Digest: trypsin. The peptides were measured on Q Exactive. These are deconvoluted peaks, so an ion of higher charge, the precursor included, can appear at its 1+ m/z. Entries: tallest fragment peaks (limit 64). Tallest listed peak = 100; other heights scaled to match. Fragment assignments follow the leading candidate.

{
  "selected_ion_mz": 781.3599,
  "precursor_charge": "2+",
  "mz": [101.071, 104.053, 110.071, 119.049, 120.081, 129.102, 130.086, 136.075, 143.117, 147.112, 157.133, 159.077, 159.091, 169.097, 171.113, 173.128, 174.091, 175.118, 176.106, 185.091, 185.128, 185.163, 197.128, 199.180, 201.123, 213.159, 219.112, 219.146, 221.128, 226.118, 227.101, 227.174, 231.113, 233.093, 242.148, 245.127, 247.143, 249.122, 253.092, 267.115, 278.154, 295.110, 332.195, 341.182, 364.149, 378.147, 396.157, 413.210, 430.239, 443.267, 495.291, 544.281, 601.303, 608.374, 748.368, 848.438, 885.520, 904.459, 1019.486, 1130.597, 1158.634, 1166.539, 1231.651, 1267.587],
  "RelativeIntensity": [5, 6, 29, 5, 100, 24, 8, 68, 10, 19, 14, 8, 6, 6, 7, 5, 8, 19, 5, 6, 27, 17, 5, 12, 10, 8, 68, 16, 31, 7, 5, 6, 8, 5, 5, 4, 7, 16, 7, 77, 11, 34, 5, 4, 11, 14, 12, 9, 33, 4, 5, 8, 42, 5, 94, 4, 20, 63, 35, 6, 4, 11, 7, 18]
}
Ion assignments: 175.12 y1; 430.24 y4; 544.28 y5; 601.30 y6; 748.37 y7; 904.46 y9; 1019.49 y10; 295.11 b2; 396.16 b3; 413.21 y4-NH3; 378.15 b3-H2O; 267.12 a2; 159.08 AS internal; 169.10 PA internal; 219.15 VF-CO internal; 221.13 TF-CO internal; 231.11 TF-H2O internal; 233.09 MT internal; 247.14 VF internal; 249.12 TF internal; 364.15 TFD internal; 104.05 imm. M; 120.08 imm. F; 136.08 imm. Y
Best match: YMTFDGVFGNPASR 0.99
Formula: C70H100N18O21S; Calculated monoisotopic mass: 1560.7031 Da; Matched intensity: 62%; Bond coverage: 9 of 13; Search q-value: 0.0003; Neutral mass: 1560.705 Da; Stretches of unproven order: Y1-M2, G6-V7, P11-S13